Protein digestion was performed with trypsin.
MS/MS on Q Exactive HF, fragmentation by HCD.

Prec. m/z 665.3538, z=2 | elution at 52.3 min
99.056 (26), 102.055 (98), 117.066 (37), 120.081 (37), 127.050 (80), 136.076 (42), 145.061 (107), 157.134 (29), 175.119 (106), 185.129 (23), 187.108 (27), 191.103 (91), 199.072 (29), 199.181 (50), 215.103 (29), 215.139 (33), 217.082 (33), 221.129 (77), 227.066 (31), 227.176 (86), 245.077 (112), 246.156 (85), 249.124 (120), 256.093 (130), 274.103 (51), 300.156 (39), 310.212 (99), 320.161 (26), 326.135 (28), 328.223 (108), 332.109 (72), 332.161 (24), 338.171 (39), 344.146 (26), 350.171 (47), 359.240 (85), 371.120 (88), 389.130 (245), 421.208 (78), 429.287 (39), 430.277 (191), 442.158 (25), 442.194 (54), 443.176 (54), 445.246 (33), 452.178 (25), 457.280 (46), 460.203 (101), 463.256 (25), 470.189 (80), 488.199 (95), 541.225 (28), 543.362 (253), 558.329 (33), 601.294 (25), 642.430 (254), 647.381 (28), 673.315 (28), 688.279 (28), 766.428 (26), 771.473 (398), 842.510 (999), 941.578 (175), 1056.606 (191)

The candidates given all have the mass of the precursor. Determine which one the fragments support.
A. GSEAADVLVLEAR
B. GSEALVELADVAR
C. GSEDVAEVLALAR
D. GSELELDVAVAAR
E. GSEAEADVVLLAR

GSEDVAEVLALAR (C). Count of matched b and y ions: 5 for A, 5 for B, 15 for C, 5 for D and 6 for E.

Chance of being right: 99%
Annotation: y(8) 842.510, y(7) 771.473, y(6) 642.430, y(5) 543.362, b(4) 389.130, y(10) 1056.606, y(4) 430.277, y(9) 941.578, b(3)-H2O 256.093, int. ED 245.077, b(2) 145.061, y(1) 175.119, a(5) 460.203, immonium E 102.055, b(5) 488.199, b(4)-H2O 371.120, y(3) 359.240, y(2) 246.156, b(5)-H2O 470.189, b(2)-H2O 127.050, int. SED 332.109, b(3) 274.103, int. VAE 300.156, a(2) 117.066, int. SE 217.082, int. ED-H2O 227.066, int. SE-H2O 199.072, int. DV 215.103, int. LA-CO 157.134, b(6)-H2O 541.225, int. EDV-H2O 326.135, b(7) 688.279, int. DV-CO 187.108, int. EDV 344.146, int. LA 185.129